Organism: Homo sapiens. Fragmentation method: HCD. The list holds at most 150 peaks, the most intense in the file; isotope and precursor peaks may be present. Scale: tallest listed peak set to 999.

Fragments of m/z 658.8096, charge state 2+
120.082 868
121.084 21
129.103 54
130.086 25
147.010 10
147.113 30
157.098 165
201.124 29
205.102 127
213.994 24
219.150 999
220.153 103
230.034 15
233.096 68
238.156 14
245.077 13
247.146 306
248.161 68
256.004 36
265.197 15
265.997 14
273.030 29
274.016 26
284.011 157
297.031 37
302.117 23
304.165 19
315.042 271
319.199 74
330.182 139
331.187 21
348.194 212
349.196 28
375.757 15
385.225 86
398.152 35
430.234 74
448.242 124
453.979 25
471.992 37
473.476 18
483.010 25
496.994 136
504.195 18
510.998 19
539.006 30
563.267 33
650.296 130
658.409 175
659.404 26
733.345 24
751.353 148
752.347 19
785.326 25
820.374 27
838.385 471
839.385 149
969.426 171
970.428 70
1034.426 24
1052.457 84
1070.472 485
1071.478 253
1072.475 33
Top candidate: FVTMSTSDEATK, probability 99%
Protein match: Scaffold attachment factor B2 (SAFB2, Q14151); Position in protein: 452-463; Order taken from the database: F1-V2
Interpreted peaks: 147.113 y1, 248.161 y2, 319.199 y3, 448.242 y4, 563.267 y5, 650.296 y6, 751.353 y7, 838.385 y8, 969.426 y9, 1070.472 y10, 247.146 b2, 348.194 b3, 129.103 y1-H2O, 130.086 y1-NH3, 430.234 y4-H2O, 733.345 y7-H2O, 820.374 y8-H2O, 1052.457 y10-H2O, 330.182 b3-H2O, 219.150 a2, 201.124 int(VT), 205.102 int(TM-CO), 233.096 int(TM), 245.077 int(DE), 120.082 Imm-F, 121.084 Imm-F isotope, 220.153 a2 isotope, 331.187 b3-H2O isotope, 349.196 b3 isotope, 839.385 y8 isotope, 970.428 y9 isotope, 1071.478 y10 isotope, 1072.475 y10 2nd isotope